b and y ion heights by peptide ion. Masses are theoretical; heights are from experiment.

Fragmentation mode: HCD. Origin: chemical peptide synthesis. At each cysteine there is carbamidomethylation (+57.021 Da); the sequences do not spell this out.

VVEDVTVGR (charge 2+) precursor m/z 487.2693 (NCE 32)
175.119; 0.24 (y1)
199.144; 0.21 (b2)
232.140; 0.06 (y2)
331.209; 0.06 (y3)
432.257; 0.22 (y4)
443.214; 0.04 (b4)
531.325; 0.24 (y5)
646.352; 0.27 (y6)
775.394; 1.00 (y7)
874.463; 0.17 (y8)

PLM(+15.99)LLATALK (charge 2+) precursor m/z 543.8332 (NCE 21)
147.113; 0.17 (y1)
211.144; 0.48 (b2)
260.197; 0.03 (y2)
331.234; 0.04 (y3)
358.180; 0.47 (b3)
432.282; 0.13 (y4)
438.765; 0.13 (y8++)
471.264; 0.19 (b4)
495.307; 0.20 (y9++)
503.319; 0.28 (y5)
584.348; 0.19 (b5)
616.403; 0.28 (y6)
655.385; 0.11 (b6)
729.487; 0.44 (y7)
756.432; 0.06 (b7)
827.470; 0.09 (b8)
876.522; 1.00 (y8)
940.554; 0.11 (b9)
989.606; 0.17 (y9)

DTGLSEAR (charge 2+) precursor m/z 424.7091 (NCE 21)
175.119; 0.02 (y1)
217.082; 0.39 (b2)
246.156; 0.09 (y2)
274.103; 0.18 (b3)
288.161; 0.02 (y5++)
316.672; 0.02 (y6++)
367.196; 0.06 (y7++)
375.199; 0.10 (y3)
387.187; 0.08 (b4)
462.231; 0.78 (y4)
474.219; 0.02 (b5)
575.315; 0.14 (y5)
632.336; 1.00 (y6)

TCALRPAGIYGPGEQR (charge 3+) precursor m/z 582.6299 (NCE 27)
175.119; 0.04 (y1)
262.086; 0.19 (b2)
293.651; 0.35 (y5++)
301.658; 0.02 (b5++)
303.178; 0.06 (y2)
322.162; 0.15 (y6++)
333.123; 0.04 (b3)
403.693; 0.14 (y7++)
414.213; 0.08 (b8++)
432.220; 0.02 (y3)
470.755; 0.14 (b9++)
489.242; 0.08 (y4)
552.287; 0.05 (b10++)
572.791; 0.03 (y11++)
580.798; 0.08 (b11++)
586.294; 0.41 (y5)
602.308; 0.04 (b5)
643.316; 0.52 (y6)
650.841; 0.06 (y12++)
707.383; 0.18 (y13++)
742.902; 1.00 (y14++)
770.398; 0.01 (b7)
806.379; 0.28 (y7)
822.917; 0.11 (y15++)
827.419; 0.17 (b8)
919.463; 0.01 (y8)
940.503; 0.35 (b9)
976.485; 0.02 (y9)
1103.567; 0.08 (b10)
1144.575; 0.03 (y11)
1160.588; 0.07 (b11)

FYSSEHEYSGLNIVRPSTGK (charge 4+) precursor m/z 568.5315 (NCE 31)
147.113; 0.11 (y1)
204.134; 0.05 (y2)
305.182; 0.02 (y3)
311.139; 0.10 (b2)
372.722; 0.02 (y7++)
398.171; 0.02 (b3)
429.264; 0.03 (y8++)
486.285; 0.07 (y9++)
489.267; 0.07 (y5)
542.827; 0.02 (y10++)
553.293; 0.15 (y15+++)
571.338; 0.05 (y11++)
596.308; 0.05 (y16+++)
614.854; 0.10 (y12++)
625.318; 0.12 (y17+++)
645.368; 0.07 (y6)
654.329; 1.00 (y18+++)
696.386; 0.16 (y13++)
708.683; 0.37 (y19+++)
744.436; 0.16 (y7)
760.907; 0.16 (y14++)
829.436; 0.10 (y15++)
857.520; 0.05 (y8)
893.958; 0.02 (y16++)
937.474; 0.04 (y17++)
971.563; 0.08 (y9)
1141.669; 0.02 (y11)
1228.701; 0.01 (y12)

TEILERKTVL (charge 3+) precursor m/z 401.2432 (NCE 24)
132.102; 0.05 (y1)
231.098; 0.18 (b2)
231.170; 0.02 (y2)
344.182; 0.01 (b3)
373.232; 0.02 (y6++)
429.774; 0.18 (y7++)
486.316; 1.00 (y8++)
535.814; 0.02 (b9++)
550.837; 0.47 (y9++)
616.414; 0.01 (y5)
745.457; 0.03 (y6)
858.541; 0.03 (y7)

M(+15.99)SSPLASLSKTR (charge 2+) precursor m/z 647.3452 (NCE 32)
175.119; 0.06 (y1)
235.075; 0.62 (b2)
276.167; 0.05 (y2)
322.107; 0.14 (b3)
346.208; 0.02 (y6++)
381.727; 0.02 (y7++)
404.262; 0.03 (y3)
438.269; 0.03 (y8++)
486.795; 0.35 (y9++)
491.294; 0.12 (y4)
530.311; 0.18 (y10++)
532.244; 0.02 (b5)
573.828; 0.02 (y11++)
604.378; 0.07 (y5)
691.410; 0.29 (y6)
762.447; 0.41 (y7)
875.531; 0.12 (y8)
972.584; 1.00 (y9)
1059.616; 0.17 (y10)
1146.648; 0.09 (y11)

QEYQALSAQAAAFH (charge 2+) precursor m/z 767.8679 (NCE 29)
156.077; 1.00 (y1)
258.108; 0.55 (b2)
303.145; 0.48 (y2)
358.180; 0.05 (y7++)
374.182; 0.32 (y3)
421.172; 0.41 (b3)
445.219; 0.23 (y4)
516.257; 0.22 (y5)
549.230; 0.05 (b4)
620.267; 0.12 (b5)
644.315; 0.18 (y6)
715.352; 0.35 (y7)
802.384; 0.83 (y8)
915.468; 0.53 (y9)
986.505; 0.48 (y10)
1114.564; 0.11 (y11)
1277.627; 0.18 (y12)

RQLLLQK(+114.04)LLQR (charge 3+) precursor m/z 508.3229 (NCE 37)
175.119; 0.44 (y1)
256.171; 0.03 (b4++)
285.167; 0.17 (b2)
303.178; 0.30 (y2)
386.245; 0.03 (y5++)
398.251; 0.56 (b3)
416.262; 0.80 (y3)
511.335; 1.00 (b4)
529.346; 0.96 (y4)
624.419; 0.62 (b5)
752.478; 0.50 (b6)
771.484; 0.56 (y5)
899.542; 0.28 (y6)
1012.626; 0.09 (y7)

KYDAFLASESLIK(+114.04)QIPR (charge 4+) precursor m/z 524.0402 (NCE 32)
136.589; 0.01 (y2++)
175.119; 0.09 (y1)
257.161; 0.01 (y4++)
272.172; 0.89 (y2)
292.166; 0.02 (b2)
313.153; 0.01 (b5++)
369.695; 0.03 (b6++)
378.230; 0.11 (y5++)
385.256; 0.26 (y3)
407.193; 0.08 (b3)
434.772; 0.15 (y6++)
478.230; 0.27 (b4)
491.314; 0.08 (y7++)
513.314; 0.52 (y4)
534.830; 0.13 (y8++)
599.351; 0.04 (y9++)
625.298; 1.00 (b5)
642.867; 0.14 (y10++)
678.386; 0.09 (y11++)
734.928; 0.01 (y12++)
738.382; 0.38 (b6)
755.452; 0.61 (y5)
809.419; 0.09 (b7)
868.536; 0.35 (y6)
896.451; 0.02 (b8)
981.620; 0.08 (y7)
1068.652; 0.13 (y8)
1112.526; 0.02 (b10)
1197.695; 0.02 (y9)
1225.610; 0.01 (b11)

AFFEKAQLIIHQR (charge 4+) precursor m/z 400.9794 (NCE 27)
175.119; 0.13 (y1)
219.113; 0.16 (b2)
220.622; 0.18 (y3++)
277.164; 0.13 (y4++)
303.178; 0.17 (y2)
333.706; 0.05 (y5++)
369.565; 0.08 (y9+++)
390.248; 0.05 (y6++)
412.579; 0.08 (y10+++)
440.236; 0.54 (y3)
454.277; 0.05 (y7++)
461.602; 1.00 (y11+++)
476.266; 0.02 (b12+++)
489.796; 0.24 (y8++)
510.624; 0.15 (y12+++)
553.320; 0.75 (y4)
553.843; 0.58 (y9++)
618.365; 0.24 (y10++)
666.405; 0.26 (y5)
691.899; 0.05 (y11++)
779.489; 0.14 (y6)
907.547; 0.06 (y7)
978.584; 0.08 (y8)

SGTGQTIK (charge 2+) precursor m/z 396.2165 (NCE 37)
145.061; 0.46 (b2)
147.113; 1.00 (y1)
246.108; 0.05 (b3)
260.197; 0.40 (y2)
361.245; 0.42 (y3)
489.303; 0.09 (y4)
546.325; 0.74 (y5)
647.372; 0.18 (y6)
704.394; 0.14 (y7)

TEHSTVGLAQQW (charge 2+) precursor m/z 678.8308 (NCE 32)
205.097; 0.58 (y1)
328.156; 0.14 (b6++)
333.156; 0.34 (y2)
356.667; 0.02 (b7++)
368.156; 0.25 (b3)
413.209; 0.09 (b8++)
448.727; 0.11 (b9++)
455.188; 0.18 (b4)
461.214; 0.04 (y3)
512.757; 0.03 (b10++)
532.251; 0.02 (y4)
556.236; 0.25 (b5)
576.786; 0.05 (b11++)
655.305; 0.40 (b6)
702.357; 0.02 (y6)
712.326; 0.81 (b7)
825.410; 1.00 (b8)
896.447; 0.77 (b9)
1024.506; 0.31 (b10)
1152.564; 0.14 (b11)

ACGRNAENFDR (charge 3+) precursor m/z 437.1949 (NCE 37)
175.119; 1.00 (y1)
232.075; 0.07 (b2)
280.124; 0.05 (b5++)
290.146; 0.18 (y2)
437.214; 0.19 (y3)
445.198; 0.04 (b4)
511.244; 0.03 (y8++)
539.755; 0.61 (y9++)
551.257; 0.45 (y4)
559.241; 0.19 (b5)
619.770; 0.41 (y10++)
630.278; 0.08 (b6)
680.300; 0.14 (y5)
751.337; 0.10 (y6)
759.320; 0.03 (b7)
865.380; 0.15 (y7)